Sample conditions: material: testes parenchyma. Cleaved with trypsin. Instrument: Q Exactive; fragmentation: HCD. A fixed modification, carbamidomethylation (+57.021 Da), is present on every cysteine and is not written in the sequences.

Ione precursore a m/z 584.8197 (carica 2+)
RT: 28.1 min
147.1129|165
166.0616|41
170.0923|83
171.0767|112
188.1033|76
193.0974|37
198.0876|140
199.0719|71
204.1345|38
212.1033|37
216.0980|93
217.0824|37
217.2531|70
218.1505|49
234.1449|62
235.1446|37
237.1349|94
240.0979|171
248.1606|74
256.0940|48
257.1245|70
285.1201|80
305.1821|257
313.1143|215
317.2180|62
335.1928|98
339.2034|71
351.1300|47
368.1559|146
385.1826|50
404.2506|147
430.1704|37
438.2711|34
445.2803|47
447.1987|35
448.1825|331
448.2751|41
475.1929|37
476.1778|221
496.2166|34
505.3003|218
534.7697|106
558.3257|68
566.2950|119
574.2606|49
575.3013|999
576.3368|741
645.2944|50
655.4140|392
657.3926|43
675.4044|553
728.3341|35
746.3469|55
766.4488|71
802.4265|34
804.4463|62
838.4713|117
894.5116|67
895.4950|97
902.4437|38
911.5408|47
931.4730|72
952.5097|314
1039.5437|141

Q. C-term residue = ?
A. Lysine [K].

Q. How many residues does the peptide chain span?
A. The peptide has 10 residues.

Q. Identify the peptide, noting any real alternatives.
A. EQQQPLQVAK [confident, 99%]

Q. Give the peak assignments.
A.
- 147.1129: y1
- 218.1505: y2
- 240.0979: b2-H2O
- 317.2180: y3
- 368.1559: b3-H2O
- 445.2803: y4
- 496.2166: b4-H2O
- 655.4140: y6
- 766.4488: y7-NH3
- 894.5116: y8-NH3
- 911.5408: y8
Apparently also in the isolation window: QSGGYVATVGTK, 2+, precursor 584.30. Ions: b2 216.0980, y2 248.1606, y3 305.1821, y4 404.2506, y5 505.3003, y6 576.3368, y7 675.4044, y8 838.4713, y9 895.4950, y10 952.5097, y11 1039.5437